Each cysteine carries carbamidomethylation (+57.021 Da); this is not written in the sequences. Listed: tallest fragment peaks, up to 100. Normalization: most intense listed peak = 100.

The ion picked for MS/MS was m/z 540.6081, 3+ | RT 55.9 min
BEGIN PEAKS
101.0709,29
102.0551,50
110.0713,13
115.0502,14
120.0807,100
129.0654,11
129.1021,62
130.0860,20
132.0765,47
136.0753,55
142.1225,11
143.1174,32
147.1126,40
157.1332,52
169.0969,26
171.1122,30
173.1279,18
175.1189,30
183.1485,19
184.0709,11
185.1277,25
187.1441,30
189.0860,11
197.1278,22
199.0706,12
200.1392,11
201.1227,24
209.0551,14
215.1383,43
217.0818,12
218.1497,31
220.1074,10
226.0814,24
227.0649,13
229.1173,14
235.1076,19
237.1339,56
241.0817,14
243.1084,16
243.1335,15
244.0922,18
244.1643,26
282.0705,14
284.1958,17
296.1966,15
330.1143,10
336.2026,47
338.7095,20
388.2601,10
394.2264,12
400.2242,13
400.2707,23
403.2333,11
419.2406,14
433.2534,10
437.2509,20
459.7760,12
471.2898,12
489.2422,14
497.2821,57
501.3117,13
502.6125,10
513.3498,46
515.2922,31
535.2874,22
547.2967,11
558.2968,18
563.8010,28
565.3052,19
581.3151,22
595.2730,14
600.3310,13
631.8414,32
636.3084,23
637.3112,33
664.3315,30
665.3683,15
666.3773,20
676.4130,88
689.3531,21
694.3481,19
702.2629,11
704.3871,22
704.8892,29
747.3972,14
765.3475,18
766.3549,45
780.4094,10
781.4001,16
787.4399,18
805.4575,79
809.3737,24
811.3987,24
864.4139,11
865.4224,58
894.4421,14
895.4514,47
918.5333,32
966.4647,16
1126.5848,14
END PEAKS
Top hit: NQDTDQLEYLRPK [almost certain, 99%]
Modified residues: none
Calculated mass: 1618.7951 Da
Intensity explained: 32%
Bond coverage: 10 of 12
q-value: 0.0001
Precursor neutral mass: 1618.802 Da
Order not fixed by the main ion series: N1-Q2, D5-Q6
Peaks accounted for: 101.0709 is imm. Q; 102.0551 is imm. E; 129.1021 is y1-H2O; 130.0860 is y1-NH3; 136.0753 is imm. Y; 147.1126 is y1; 226.0814 is b2-NH3; 243.1084 is b2; 244.1643 is y2; 338.7095 is y5^2; 394.2264 is y6-H2O^2; 400.2707 is y3; 403.2333 is y6^2; 433.2534 is internal-YLR; 459.7760 is y7^2; 513.3498 is y4; 515.2922 is y8-NH3^2; 581.3151 is y9^2; 631.8414 is y10^2; 676.4130 is y5; 689.3531 is y11^2; 702.2629 is b6; 787.4399 is y6-H2O; 805.4575 is y6; 918.5333 is y7
Probably mixed in: LTVEFENAR, 2+, precursor 539.78. Ions: 175.1189 is y1; 215.1383 is b2; 489.2422 is y4; 636.3084 is y5; 765.3475 is y6; 864.4139 is y7

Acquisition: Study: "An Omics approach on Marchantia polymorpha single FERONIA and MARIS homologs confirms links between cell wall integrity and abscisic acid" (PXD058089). Source organism: Marchantia polymorpha. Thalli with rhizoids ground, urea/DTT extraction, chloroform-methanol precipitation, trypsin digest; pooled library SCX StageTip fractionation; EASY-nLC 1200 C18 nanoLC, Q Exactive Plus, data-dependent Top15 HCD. Conditions of this sample: run type: fraction series; material: thallus with rhizoids; pooled conditions: Tak-1, Tak-2, Mpfer-1, Mpmri-1; extract: strong cation exchange fractionation; fraction: SCX fraction 7. Enzymatic digestion was performed using trypsin. Instrument used: Q Exactive Plus. Fragmentation used: HCD.